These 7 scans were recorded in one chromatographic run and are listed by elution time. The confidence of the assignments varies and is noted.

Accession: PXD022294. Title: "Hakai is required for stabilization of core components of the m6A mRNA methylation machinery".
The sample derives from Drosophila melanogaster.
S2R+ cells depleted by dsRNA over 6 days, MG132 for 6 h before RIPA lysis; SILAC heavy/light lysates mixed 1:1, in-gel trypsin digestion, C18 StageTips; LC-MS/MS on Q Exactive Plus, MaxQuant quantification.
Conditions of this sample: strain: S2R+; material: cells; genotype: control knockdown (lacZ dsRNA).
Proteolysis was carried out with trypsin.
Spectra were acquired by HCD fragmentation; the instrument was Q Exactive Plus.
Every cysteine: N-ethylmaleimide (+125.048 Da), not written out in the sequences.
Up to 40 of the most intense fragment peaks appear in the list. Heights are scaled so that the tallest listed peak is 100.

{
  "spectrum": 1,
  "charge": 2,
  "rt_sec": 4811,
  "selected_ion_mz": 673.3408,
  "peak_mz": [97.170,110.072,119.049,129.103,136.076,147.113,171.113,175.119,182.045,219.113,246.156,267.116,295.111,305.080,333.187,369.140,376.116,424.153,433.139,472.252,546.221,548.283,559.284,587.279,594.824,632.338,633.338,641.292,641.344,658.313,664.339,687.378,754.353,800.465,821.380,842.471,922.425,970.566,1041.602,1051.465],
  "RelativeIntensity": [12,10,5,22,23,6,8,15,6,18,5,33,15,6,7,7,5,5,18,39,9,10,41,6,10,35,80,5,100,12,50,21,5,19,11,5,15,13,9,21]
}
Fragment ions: 175.119 (y1 +R), 246.156 (y2 +A), 333.187 (y3 +S), 559.284 (y5 +PE), 687.378 (y6 +K), 800.465 (y7 +L), 970.566 (y9 +GL), 1041.602 (y10 +A), 594.824 (y11(2+) +M(+15.99)), 305.080 (b2 +(+42.01)-DM(+15.99)), 376.116 (b3 +A), 433.139 (b4 +G), 546.221 (b5 +L), 369.140 (b4-64), 641.292 (b6-18), 641.344 (p-64(2+)), 664.339 (p-18(2+))
Match: (+42.01)-DM(+15.99)AGLLKPESAR (confidence 0.85); something else (confidence 0.15)

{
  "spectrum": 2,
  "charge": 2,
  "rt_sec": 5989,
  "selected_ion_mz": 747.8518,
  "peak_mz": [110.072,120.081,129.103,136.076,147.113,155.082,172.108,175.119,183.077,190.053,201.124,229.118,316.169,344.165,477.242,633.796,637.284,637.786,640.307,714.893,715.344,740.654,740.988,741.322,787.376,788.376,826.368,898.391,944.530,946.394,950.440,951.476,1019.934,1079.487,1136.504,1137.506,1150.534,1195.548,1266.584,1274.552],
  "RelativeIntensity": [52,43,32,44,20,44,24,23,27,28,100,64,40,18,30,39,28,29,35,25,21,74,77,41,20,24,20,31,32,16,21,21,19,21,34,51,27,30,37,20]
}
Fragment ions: 147.113 (y1 +K), 951.476 (y7), 1195.548 (y9 +DE), 1266.584 (y10 +A), 633.796 (y10(2+)), 229.118 (b2 +DI), 129.103 (y1-18), 201.124 (a2)
Match: DIADEESW(+31.99)IKEK (confidence 0.35); something else (confidence 0.65)

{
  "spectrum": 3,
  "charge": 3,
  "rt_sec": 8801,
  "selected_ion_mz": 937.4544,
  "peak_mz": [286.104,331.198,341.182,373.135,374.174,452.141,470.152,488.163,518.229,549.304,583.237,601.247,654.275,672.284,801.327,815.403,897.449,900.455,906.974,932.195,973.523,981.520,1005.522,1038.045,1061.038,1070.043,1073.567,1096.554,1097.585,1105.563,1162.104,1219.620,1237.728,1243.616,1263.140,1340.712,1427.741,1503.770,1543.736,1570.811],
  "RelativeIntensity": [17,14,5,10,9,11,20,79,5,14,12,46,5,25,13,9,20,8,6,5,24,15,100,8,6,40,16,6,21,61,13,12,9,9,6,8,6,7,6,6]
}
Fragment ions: 549.304 (y5), 815.403 (y14(2+)), 900.455 (y16(2+) +AV), 1005.522 (y18(2+) +PI), 1070.043 (y19(2+) +E), 1105.563 (y20(2+) +A), 1162.104 (y21(2+) +L), 1219.620 (y22(2+) +D), 1263.140 (y23(2+) +S), 286.104 (b3 +(+26.02)-SGD), 373.135 (b4 +S), 488.163 (b5 +D), 601.247 (b6 +L), 672.284 (b7 +A), 801.327 (b8 +E), 973.523 (y18-64(2+)), 1038.045 (y19-64(2+)), 1061.038 (y19-18(2+)), 1073.567 (y20-64(2+)), 1096.554 (y20-18(2+)), 470.152 (b5-18), 583.237 (b6-18), 654.275 (b7-18)
Match: (+26.02)-SGDSDLAEPIAVRPTSETVM(+15.99)YPAYAK (confidence 0.40); something else (confidence 0.60)

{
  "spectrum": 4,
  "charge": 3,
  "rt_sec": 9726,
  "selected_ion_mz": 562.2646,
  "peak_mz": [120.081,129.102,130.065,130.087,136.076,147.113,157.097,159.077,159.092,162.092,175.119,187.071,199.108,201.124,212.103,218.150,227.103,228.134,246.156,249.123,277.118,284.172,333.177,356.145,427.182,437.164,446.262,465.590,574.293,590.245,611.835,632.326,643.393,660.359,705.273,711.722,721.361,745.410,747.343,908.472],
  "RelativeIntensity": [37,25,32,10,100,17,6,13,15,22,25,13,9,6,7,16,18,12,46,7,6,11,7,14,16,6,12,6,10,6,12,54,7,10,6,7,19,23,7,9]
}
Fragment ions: 147.113 (y1 +K), 218.150 (y2 +A), 333.177 (y3 +D), 446.262 (y4 +L), 632.326 (y6 +AD), 745.410 (y7 +I), 908.472 (y8 +Y), 187.071 (b2 +DA), 705.273 (b6), 129.102 (y1-18), 130.087 (y1-17), 201.124 (y2-17), 159.077 (a2), 199.108 (internal PE-28), 227.103 (internal PE), 356.145 (internal PEE), 427.182 (internal PEEA), 590.245 (internal PEEAY), 136.076 (imm Y)
Match: DAYPEEAYIADLDAK at M+1 (confidence 0.99)

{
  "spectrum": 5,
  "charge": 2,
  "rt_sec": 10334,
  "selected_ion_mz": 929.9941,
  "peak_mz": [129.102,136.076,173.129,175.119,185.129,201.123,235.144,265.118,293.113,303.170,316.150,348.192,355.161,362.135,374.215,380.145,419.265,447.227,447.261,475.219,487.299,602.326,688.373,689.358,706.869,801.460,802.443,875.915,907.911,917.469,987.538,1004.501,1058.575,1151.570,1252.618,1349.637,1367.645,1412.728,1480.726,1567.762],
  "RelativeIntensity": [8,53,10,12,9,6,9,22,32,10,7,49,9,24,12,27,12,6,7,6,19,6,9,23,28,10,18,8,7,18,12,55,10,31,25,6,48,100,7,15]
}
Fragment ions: 175.119 (y1 +R), 688.373 (y6), 801.460 (y7 +I), 987.538 (y8 +W), 1058.575 (y9 +A), 1412.728 (y12 +PQ(+0.98)Q), 706.869 (y12(2+)), 185.129 (b2 +LA), 348.192 (b3 +Y), 447.261 (b4 +V), 419.265 (a4), 173.129 (internal TV-28), 201.123 (internal TV), 355.161 (internal PQ(+0.98)Q), 136.076 (imm Y)
Match: LAYVPQ(+0.98)QAWIQNATVR (confidence 0.50); LAYVPQQ(+0.98)AWIQNATVR (confidence 0.45)

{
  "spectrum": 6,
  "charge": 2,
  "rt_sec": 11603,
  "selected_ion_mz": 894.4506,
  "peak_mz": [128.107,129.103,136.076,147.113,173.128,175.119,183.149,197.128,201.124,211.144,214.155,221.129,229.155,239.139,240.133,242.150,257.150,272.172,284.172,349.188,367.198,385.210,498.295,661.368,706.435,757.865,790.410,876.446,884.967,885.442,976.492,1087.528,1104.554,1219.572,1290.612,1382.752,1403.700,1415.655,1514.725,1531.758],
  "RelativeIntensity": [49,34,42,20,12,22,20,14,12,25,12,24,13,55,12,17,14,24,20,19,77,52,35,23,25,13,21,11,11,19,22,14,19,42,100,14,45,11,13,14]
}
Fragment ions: 147.113 (y1 +K), 284.172 (y2 +H), 661.368 (y5 +YLT), 790.410 (y6 +E), 976.492 (y7 +W), 1104.554 (y8 +Q), 1219.572 (y9 +D), 1531.758 (y12 +QIA), 257.150 (b2 +(+42.01)-LT), 385.210 (b3 +Q), 498.295 (b4 +I), 1290.612 (b10), 1403.700 (b11 +L), 129.103 (y1-18), 1087.528 (y8-17), 1514.725 (y12-17), 757.865 (y12-17(2+)), 239.139 (b2-18), 367.198 (b3-18), 128.107 (a1), 229.155 (a2), 885.442 (p-18(2+)), 214.155 (internal QI-28), 242.150 (internal QI), 136.076 (imm Y)
Match: (+42.01)-LTQIADQWEYLTHK (confidence 0.80); something else (confidence 0.20)

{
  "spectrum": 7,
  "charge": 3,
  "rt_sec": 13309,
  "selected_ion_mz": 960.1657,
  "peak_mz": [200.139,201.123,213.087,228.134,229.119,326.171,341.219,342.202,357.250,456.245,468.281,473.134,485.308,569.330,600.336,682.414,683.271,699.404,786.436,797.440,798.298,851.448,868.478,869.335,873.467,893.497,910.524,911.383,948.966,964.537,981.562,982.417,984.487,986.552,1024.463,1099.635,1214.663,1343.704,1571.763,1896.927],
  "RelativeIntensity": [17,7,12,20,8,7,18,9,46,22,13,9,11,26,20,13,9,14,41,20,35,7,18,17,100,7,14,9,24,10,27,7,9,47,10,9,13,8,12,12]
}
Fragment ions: 357.250 (y3 +PLK), 485.308 (y4 +Q), 600.336 (y5 +D), 699.404 (y6 +V), 786.436 (y7 +S), 873.467 (y8 +S), 986.552 (y9 +L), 1099.635 (y10 +L), 1214.663 (y11 +D), 1343.704 (y12 +E), 1571.763 (y13 +C), 1896.927 (y16 +PDL), 948.966 (y16(2+)), 984.487 (y17(2+) +A), 228.134 (b2 +NL), 341.219 (b3 +I), 456.245 (b4 +D), 569.330 (b5 +L), 682.414 (b6 +I), 797.440 (b7 +D), 910.524 (b8 +L), 981.562 (b9 +A), 468.281 (y4-17), 893.497 (b8-17), 964.537 (b9-17), 200.139 (a2), 201.123 (internal LS), 213.087 (internal PD), 229.119 (internal ID), 326.171 (internal PDL), 342.202 (internal LID), 473.134 (internal CED), 683.271 (internal PDLCE), 798.298 (internal PDLCED)
Match: NLIDLIDLAPDLCEDLLSSVDQPLK at M+1 (confidence 0.99)